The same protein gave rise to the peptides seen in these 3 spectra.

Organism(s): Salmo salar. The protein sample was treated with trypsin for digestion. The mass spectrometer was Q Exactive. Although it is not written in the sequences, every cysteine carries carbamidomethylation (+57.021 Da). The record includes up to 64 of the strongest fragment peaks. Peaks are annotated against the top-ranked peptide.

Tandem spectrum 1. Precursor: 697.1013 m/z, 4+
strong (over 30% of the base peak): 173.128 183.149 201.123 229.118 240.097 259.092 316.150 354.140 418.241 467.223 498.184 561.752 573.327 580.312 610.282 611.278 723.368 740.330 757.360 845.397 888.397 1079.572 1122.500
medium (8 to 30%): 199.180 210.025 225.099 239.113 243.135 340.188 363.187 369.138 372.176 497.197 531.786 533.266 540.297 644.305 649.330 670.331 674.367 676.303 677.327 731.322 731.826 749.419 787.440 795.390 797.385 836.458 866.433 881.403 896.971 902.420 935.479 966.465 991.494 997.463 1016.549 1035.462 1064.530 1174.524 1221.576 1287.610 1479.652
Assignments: 418.241 = y_3+, 533.266 = y_4+, 670.331 = y_5+, 757.360 = y_6+, 888.397 = y_7+, 1035.462 = y_8+, 1122.500 = y_9+, 561.752 = y_9++, 1221.576 = y_10+, 1479.652 = y_12+, 740.330 = y_12++, 845.397 = y_14++, 902.420 = y_15++, 966.465 = y_16++, 731.322 = y_12-H2O++, 731.826 = y_12-NH3++, 239.113 = b_2-H2O+, 240.097 = b_2-NH3+, 369.138 = b_3-NH3+, 497.197 = b_4-H2O+, 498.184 = b_4-NH3+, 610.282 = b_5-H2O+, 723.368 = b_6-H2O+, 836.458 = b_7-H2O+, 540.297 = b_9-NH3++, 201.123 = internal-EV-CO, 225.099 = internal-SH, 229.118 = internal-EV, 243.135 = internal-EL, 259.092 = internal-EE, 316.150 = internal-EVS, 340.188 = internal-PIE, 372.176 = internal-EEL
Peptide: QQEELLLKNPIEEVSFMSHDKDR
ID confidence: 99%

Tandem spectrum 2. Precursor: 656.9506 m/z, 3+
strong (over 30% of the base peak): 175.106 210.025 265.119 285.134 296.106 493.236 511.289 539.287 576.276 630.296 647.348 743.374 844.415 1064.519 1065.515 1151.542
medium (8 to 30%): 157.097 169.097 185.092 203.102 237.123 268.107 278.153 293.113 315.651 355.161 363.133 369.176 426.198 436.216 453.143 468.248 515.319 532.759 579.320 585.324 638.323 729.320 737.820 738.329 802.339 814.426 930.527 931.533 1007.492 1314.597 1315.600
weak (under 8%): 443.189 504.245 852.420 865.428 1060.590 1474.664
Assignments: 436.216 = y_4+, 493.236 = y_5+, 630.296 = y_6+, 315.651 = y_6++, 743.374 = y_7+, 844.415 = y_8+, 1007.492 = y_9+, 504.245 = y_9++, 1064.519 = y_10+, 532.759 = y_10++, 1151.542 = y_11+, 576.276 = y_11++, 1314.597 = y_12+, 1474.664 = y_13+, 737.820 = y_13++, 802.339 = y_14++, 203.102 = b_2+, 729.320 = y_13-NH3++, 185.092 = b_2-H2O+, 175.106 = a_2+, 237.123 = internal-TY-CO, 265.119 = internal-TY, 293.113 = internal-YE, 453.143 = internal-YEC, 738.329 = y_13++ M+1, 1065.515 = y_10+ M+1
Peptide: TTYECYSGYTLHGSSSR
ID confidence: 99%

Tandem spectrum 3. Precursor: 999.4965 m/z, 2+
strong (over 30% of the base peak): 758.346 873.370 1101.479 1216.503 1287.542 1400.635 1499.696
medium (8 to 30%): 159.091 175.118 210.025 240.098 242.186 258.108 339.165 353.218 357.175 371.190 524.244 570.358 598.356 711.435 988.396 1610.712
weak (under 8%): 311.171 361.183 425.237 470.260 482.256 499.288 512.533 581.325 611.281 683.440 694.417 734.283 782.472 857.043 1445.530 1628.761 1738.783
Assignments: 175.118 = y_1+, 361.183 = y_3+, 524.244 = y_4+, 611.281 = y_5+, 758.346 = y_6+, 873.370 = y_7+, 988.396 = y_8+, 1101.479 = y_9+, 1216.503 = y_10+, 1287.542 = y_11+, 1400.635 = y_12+, 1499.696 = y_13+, 242.186 = b_2+, 499.288 = b_4+, 598.356 = b_5+, 711.435 = b_6+, 782.472 = b_7+, 1610.712 = y_14-NH3+, 1738.783 = y_15-H2O+, 353.218 = b_3-H2O+, 482.256 = b_4-NH3+, 581.325 = b_5-NH3+, 694.417 = b_6-NH3+, 570.358 = a_5+, 683.440 = a_6+, 240.098 = internal-EQ-H2O, 258.108 = internal-EQ, 339.165 = internal-EQV-H2O, 357.175 = internal-EQV, 371.190 = internal-LEQ, 470.260 = internal-LEQV
Peptide: KLEQVLADLDDFSYGER
ID confidence: 99%

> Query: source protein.
C3/C5 convertase (LOC106602980, A0A1S3RH23).

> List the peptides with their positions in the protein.
TTYECYSGYTLHGSSSR (119-135), KLEQVLADLDDFSYGER (326-342), QQEELLLKNPIEEVSFMSHDKDR (612-634).

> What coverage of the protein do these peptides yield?
The peptides include 57 of the 772 residues of the protein (7%).